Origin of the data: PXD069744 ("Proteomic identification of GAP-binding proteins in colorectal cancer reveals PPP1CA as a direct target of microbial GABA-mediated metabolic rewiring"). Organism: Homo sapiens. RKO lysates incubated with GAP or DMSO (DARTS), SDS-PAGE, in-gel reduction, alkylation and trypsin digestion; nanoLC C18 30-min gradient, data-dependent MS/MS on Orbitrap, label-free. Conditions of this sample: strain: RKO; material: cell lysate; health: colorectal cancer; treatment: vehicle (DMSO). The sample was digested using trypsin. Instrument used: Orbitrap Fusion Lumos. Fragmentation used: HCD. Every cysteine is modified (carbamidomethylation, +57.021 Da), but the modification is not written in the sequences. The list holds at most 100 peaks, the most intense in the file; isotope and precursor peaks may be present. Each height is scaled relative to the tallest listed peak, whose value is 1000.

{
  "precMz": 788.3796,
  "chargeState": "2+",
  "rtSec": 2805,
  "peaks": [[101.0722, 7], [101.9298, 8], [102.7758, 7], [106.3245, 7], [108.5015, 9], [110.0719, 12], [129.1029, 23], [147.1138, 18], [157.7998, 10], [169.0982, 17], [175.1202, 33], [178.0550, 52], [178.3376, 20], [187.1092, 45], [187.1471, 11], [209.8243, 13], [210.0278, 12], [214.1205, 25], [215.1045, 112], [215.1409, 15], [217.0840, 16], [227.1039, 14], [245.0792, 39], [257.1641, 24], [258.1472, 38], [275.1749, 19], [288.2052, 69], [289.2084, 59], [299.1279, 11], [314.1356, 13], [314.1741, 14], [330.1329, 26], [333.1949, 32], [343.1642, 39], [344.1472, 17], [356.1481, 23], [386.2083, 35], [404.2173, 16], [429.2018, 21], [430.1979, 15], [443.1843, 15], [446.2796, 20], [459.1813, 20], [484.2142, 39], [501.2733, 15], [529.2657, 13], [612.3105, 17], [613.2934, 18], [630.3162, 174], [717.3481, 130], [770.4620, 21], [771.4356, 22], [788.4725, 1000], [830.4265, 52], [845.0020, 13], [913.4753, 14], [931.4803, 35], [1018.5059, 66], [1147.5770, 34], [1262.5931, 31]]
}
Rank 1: VDVDESTLSPEEQK
Match probability: 0.99
Other possibilities: -
Mods: none
Elemental formula: C65H106N16O29
Calculated monoisotopic mass: 1574.7312 Da
Precursor mass error: +8.6 ppm
Intensity explained: 40%
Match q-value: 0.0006
Source protein: Splicing factor 3B subunit 1 (SF3B1, O75533)
Organism: Homo sapiens
Cleavage: one end was not made by the enzyme
Order not fixed by the main ion series: V1-D2, P10-E11
Assigned peaks: 147.1138 -> y1 | 275.1749 -> y2 | 404.2173 -> y3 | 630.3162 -> y5 | 717.3481 -> y6 | 830.4265 -> y7 | 931.4803 -> y8 | 1018.5059 -> y9 | 1262.5931 -> y11 | 215.1045 -> b2 | 314.1741 -> b3 | 429.2018 -> b4 | 129.1029 -> y1-H2O | 257.1641 -> y2-H2O | 258.1472 -> y2-NH3 | 386.2083 -> y3-H2O | 612.3105 -> y5-H2O | 613.2934 -> y5-NH3 | 913.4753 -> y8-H2O | 187.1092 -> a2 | 187.1471 -> internal TL-CO | 215.1409 -> internal TL | 217.0840 -> internal ES | 227.1039 -> internal PE | 245.0792 -> internal DE | 314.1356 -> internal SPE | 330.1329 -> internal DVD | 344.1472 -> internal VDE | 356.1481 -> internal PEE | 443.1843 -> internal SPEE | 101.0722 -> Imm-Q